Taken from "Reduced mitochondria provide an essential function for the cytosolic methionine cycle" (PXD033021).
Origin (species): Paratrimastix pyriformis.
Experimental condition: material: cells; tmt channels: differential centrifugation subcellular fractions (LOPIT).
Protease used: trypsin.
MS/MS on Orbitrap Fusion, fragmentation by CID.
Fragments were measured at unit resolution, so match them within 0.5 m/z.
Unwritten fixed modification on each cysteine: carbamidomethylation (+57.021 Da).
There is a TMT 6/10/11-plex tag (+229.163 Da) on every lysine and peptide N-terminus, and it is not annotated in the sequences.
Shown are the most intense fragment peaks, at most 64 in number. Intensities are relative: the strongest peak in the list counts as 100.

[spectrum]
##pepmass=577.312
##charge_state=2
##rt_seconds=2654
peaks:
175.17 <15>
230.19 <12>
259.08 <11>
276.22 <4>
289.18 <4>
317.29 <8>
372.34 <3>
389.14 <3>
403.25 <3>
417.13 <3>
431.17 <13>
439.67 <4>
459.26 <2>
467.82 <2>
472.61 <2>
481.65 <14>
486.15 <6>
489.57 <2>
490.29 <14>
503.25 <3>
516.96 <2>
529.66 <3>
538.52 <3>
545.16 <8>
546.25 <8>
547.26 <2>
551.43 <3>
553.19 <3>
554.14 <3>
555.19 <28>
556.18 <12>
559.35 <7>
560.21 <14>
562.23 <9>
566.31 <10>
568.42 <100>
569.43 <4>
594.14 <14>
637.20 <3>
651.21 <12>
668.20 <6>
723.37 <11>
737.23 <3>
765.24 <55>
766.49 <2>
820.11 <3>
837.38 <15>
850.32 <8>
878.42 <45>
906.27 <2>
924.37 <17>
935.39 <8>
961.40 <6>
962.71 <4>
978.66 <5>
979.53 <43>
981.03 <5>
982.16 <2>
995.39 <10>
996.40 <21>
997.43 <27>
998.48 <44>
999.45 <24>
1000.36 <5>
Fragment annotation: 175.17: y1 | 276.22: y2 | 389.14: y3 | 503.25: y4 | 560.21: y5 | 723.37: y6 | 837.38: y7 | 317.29: b1 | 431.17: b2 | 594.14: b3 | 651.21: b4 | 765.24: b5 | 878.42: b6 | 979.53: b7 | 259.08: y2-NH3 | 486.15: y4-NH3 | 961.40: b7-H2O | 289.18: a1 | 403.25: a2 | 566.31: a3 | 568.42: parent-H2O^2+
Best match: SNYGNITR
Confidence: 99%
Modified residues: only the fixed ones
Formula: C46[13C]4H81N14[15N]O16
Share of listed intensity explained: 53%
Cleavages seen: 7 of 7
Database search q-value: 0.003
Protein: Polypyrimidine tract-binding protein 3 (PAPYR_406, A0ABQ8UZY9)
Location: 265-272
Taxon: Paratrimastix pyriformis
Observed mass: 1152.609 Da
Stretches of unproven order: none